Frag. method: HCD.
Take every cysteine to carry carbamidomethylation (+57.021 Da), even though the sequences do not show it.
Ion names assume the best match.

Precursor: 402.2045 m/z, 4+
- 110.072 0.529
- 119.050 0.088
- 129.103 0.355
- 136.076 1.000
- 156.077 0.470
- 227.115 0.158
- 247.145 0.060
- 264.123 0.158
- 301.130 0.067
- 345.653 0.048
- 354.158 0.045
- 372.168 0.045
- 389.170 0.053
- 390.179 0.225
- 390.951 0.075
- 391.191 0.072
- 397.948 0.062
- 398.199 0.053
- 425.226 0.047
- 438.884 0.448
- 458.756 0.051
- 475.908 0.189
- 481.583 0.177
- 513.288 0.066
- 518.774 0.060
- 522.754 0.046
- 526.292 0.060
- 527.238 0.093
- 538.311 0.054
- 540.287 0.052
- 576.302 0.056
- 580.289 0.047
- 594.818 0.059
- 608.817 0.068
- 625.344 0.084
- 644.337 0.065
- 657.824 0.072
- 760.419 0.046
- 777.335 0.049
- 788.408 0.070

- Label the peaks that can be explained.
  Imm-Y = 136.076; Imm-H = 110.072; y(1) = 156.077; y(11)+++ = 438.884; y(3) = 390.179; y(12)+++ = 481.583; y(4)++ = 264.123; y(2) = 227.115; y(4) = 527.238; y(11)++ = 657.824; b(10)++ = 608.817; YH internal = 301.130; precursor-NH3++++ = 397.948; y(6)++ = 389.170; precursor-NH3++++ 13C = 398.199; b(9)++ = 540.287; b(8)++ = 458.756; y(6) = 777.335; y(5)++ = 345.653; NRPG internal = 425.226; y(9)++ = 522.754; y(3)-H2O = 372.168

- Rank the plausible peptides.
  YKNRPGLSYHYAH (confidence 99%)

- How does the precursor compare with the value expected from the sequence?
  A theoretical m/z of 402.2035 puts the error at +2.5 ppm.